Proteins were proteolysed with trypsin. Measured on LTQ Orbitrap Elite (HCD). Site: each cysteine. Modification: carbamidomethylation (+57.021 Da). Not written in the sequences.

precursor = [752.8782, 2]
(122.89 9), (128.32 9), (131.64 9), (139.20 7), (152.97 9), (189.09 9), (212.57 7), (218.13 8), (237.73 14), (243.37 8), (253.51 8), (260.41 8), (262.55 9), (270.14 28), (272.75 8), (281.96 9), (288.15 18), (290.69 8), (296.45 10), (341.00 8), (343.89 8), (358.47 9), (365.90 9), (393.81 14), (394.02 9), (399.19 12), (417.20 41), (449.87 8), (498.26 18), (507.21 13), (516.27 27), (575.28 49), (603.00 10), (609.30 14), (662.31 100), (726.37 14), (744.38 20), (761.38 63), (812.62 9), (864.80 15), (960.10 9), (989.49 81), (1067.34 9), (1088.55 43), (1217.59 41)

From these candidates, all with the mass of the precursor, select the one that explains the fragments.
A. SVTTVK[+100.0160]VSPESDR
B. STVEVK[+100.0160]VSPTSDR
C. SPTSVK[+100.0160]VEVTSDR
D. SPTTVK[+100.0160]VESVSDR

Result: B, STVEVK[+100.0160]VSPTSDR. Matched b and y ions per candidate: 3 for A, 12 for B, 0 for C and 0 for D.

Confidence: 99%
Identified fragments: {"575.28": "y5", "662.31": "y6", "761.38": "y7", "989.49": "y8", "1088.55": "y9", "1217.59": "y10", "609.30": "y10 2+", "189.09": "b2", "288.15": "b3", "417.20": "b4", "516.27": "b5", "744.38": "b6", "270.14": "b3-H2O", "399.19": "b4-H2O", "498.26": "b5-H2O", "726.37": "b6-H2O"}